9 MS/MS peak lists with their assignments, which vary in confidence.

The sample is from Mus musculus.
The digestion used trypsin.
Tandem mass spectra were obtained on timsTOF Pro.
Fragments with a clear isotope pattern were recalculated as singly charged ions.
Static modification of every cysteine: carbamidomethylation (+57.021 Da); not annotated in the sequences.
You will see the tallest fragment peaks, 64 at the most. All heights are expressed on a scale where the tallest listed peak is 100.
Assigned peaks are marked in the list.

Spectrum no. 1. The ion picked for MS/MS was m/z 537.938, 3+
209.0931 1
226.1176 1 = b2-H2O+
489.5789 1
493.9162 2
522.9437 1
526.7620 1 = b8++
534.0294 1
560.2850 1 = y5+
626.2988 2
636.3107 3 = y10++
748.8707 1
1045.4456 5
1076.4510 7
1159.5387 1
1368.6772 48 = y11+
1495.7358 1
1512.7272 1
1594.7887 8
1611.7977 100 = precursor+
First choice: DKPLCK[hydroxyisobutyryl]SHAFSHV (prob. 35%); or something else (prob. 65%)

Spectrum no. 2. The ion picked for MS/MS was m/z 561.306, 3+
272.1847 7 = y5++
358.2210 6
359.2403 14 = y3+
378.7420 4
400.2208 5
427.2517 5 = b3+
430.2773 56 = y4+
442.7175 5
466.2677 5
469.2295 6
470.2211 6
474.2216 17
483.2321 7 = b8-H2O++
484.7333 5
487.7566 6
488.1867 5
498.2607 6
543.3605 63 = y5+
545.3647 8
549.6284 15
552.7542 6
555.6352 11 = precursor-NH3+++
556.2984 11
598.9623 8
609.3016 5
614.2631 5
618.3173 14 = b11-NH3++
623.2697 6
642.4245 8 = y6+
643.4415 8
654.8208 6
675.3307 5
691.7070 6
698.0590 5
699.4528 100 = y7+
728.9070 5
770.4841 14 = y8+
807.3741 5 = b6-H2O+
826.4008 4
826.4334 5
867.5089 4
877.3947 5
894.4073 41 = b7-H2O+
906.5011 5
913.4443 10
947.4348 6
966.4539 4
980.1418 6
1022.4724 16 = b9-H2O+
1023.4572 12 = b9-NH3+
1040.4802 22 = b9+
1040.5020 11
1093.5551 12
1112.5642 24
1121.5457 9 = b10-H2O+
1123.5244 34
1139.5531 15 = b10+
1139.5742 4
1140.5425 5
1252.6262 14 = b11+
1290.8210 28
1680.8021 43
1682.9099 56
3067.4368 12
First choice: EVK[Butyryl]HM[Oxidation]NSAGVLAALR (prob. 90%)
Modified residues: butyrylation on K3 and oxidation on M5
Molecular formula: C72H124N22O22S
Backbone bonds with an ion: 7 of 14
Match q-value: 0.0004

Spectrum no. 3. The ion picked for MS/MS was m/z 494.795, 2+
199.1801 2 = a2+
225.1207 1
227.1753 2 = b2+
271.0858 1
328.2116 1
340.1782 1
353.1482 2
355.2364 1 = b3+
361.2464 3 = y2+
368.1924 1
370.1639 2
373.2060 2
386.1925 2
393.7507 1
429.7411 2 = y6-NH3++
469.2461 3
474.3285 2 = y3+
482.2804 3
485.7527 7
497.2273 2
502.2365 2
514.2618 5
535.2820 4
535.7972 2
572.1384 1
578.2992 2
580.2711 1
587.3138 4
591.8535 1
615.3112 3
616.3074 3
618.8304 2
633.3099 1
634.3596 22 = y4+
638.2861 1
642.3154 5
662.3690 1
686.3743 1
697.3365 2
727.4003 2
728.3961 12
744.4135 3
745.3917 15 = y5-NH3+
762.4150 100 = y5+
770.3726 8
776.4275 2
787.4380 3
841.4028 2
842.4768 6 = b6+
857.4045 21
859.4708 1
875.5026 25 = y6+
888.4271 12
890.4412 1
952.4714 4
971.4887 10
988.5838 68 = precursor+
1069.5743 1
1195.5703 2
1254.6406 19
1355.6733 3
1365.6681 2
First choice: IIQCLK[hydroxyisobutyryl]K (prob. 90%)
Modified residues: hydroxyisobutyrylation on K6
Molecular formula: C44H81N11O12S
Backbone bonds with an ion: 6 of 6
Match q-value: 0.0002

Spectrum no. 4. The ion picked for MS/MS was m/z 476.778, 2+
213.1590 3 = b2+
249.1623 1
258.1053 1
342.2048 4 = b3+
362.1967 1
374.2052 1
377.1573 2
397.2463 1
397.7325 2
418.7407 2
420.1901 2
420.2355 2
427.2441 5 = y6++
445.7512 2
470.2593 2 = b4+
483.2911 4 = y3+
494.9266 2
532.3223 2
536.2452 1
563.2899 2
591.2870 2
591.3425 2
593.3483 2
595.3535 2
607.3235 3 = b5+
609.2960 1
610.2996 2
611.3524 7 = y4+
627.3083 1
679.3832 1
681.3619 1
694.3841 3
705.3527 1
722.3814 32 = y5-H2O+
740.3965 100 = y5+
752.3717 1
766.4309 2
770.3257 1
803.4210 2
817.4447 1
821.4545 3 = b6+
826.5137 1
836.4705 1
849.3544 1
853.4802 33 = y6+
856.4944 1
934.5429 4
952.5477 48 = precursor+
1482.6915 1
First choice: VLEQHK[hydroxyisobutyryl]L (prob. 90%)
Modified residues: hydroxyisobutyrylation on K6
Molecular formula: C43H73N11O13
Backbone bonds with an ion: 6 of 6
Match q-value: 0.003
Cleavage: one end was not made by the enzyme

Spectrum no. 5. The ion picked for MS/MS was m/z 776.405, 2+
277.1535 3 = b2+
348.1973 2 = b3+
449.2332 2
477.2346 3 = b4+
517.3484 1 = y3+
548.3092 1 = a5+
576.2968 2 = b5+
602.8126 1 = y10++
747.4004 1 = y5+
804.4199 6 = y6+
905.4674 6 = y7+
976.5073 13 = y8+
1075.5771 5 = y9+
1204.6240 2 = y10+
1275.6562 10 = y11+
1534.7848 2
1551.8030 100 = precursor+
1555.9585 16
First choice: YLAEVATGDDKK[hydroxyisobutyryl]R (prob. 45%); or YLAEVATGDDK[hydroxyisobutyryl]KR (prob. 45%)
Localization is not certain.

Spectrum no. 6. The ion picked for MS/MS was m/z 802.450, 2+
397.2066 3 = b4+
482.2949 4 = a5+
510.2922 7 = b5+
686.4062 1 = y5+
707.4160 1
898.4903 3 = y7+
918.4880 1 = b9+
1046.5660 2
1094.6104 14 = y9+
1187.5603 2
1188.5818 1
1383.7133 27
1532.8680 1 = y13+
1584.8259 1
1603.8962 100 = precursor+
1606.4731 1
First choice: APLDIPVPDPVK[hydroxyisobutyryl]EK (prob. 35%); or something else (prob. 65%)

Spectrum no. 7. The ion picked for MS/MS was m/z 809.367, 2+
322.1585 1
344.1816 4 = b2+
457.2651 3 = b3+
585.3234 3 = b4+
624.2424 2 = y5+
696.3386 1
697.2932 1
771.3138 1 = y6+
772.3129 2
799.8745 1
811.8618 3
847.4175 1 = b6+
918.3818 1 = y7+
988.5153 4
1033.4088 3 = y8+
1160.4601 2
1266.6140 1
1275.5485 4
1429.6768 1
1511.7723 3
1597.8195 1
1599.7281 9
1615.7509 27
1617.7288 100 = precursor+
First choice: K[hydroxyisobutyryl]EIQDFFDCSSR (prob. 40%); or something else (prob. 60%)

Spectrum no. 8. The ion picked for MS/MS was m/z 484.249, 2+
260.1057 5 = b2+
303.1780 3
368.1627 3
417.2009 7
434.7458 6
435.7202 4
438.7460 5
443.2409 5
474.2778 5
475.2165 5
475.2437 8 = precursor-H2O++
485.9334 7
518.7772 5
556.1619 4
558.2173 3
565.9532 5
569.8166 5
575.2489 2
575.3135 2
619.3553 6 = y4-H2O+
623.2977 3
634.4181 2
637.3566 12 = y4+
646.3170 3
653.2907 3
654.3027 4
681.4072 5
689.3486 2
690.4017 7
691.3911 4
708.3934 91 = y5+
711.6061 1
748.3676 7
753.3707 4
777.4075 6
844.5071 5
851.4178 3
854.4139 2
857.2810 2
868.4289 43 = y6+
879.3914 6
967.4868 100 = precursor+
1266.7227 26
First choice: VCAKEFK[hydroxyisobutyryl] (prob. 55%); or VCAK[hydroxyisobutyryl]EFK (prob. 35%)
Localization is not certain.

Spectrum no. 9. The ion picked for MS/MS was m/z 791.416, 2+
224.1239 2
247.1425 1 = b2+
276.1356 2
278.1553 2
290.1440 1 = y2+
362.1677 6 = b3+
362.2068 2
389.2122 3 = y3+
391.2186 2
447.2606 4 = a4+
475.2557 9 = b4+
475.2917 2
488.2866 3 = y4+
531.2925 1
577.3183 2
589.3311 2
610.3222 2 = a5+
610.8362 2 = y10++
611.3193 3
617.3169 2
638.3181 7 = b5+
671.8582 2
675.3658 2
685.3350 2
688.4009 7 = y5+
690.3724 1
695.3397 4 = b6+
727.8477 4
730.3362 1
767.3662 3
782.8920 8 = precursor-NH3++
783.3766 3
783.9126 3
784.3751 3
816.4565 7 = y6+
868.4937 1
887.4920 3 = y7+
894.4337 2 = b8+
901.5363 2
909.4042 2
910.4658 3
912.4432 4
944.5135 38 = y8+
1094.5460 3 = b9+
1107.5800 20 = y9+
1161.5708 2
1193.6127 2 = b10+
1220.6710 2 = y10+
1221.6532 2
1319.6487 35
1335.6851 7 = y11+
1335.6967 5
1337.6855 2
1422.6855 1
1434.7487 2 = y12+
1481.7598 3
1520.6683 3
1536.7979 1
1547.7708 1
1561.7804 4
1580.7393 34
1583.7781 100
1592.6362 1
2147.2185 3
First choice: FVDLYGAQK[Lactyl]VVDR (prob. 75%); or something else (prob. 25%)